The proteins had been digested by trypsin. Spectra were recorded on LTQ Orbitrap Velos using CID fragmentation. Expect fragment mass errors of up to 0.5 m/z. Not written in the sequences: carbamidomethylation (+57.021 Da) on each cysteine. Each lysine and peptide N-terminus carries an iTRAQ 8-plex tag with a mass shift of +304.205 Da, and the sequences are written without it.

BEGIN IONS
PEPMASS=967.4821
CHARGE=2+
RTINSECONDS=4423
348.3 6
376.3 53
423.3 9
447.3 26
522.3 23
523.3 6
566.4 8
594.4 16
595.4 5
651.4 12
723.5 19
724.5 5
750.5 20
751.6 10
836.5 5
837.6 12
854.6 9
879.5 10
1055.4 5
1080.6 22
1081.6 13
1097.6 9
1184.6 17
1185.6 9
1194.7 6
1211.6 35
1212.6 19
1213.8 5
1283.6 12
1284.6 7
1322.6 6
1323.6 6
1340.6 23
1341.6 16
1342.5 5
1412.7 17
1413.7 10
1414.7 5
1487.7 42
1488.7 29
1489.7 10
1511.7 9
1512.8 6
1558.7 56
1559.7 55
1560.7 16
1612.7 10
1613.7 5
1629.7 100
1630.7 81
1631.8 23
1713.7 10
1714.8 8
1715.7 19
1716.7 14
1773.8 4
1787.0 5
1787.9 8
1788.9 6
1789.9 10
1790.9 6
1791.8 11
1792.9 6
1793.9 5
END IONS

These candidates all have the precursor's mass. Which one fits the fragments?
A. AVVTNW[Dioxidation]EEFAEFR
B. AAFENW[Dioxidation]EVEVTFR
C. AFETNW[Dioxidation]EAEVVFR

B fits best.

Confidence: high, 90%
Ion assignments: 423.3 = y3, 522.3 = y4, 651.4 = y5, 750.5 = y6, 879.5 = y7, 1097.6 = y8, 1211.6 = y9, 1340.6 = y10, 1487.7 = y11, 1558.7 = y12, 376.3 = b1, 447.3 = b2, 594.4 = b3, 723.5 = b4, 837.6 = b5, 1055.4 = b6, 1184.6 = b7, 1283.6 = b8, 1412.7 = b9, 1511.7 = b10, 1612.7 = b11, 1080.6 = y8-NH3, 1194.7 = y9-NH3, 1322.6 = y10-H2O, 348.3 = a1, 566.4 = a3, 523.3 = y4 isotope, 595.4 = b3 isotope, 724.5 = b4 isotope, 751.6 = y6 isotope, 1081.6 = y8-NH3 isotope, 1185.6 = b7 isotope, 1212.6 = y9 isotope, 1284.6 = b8 isotope, 1341.6 = y10 isotope, 1413.7 = b9 isotope, 1488.7 = y11 isotope, 1512.8 = b10 isotope, 1559.7 = y12 isotope, 1613.7 = b11 isotope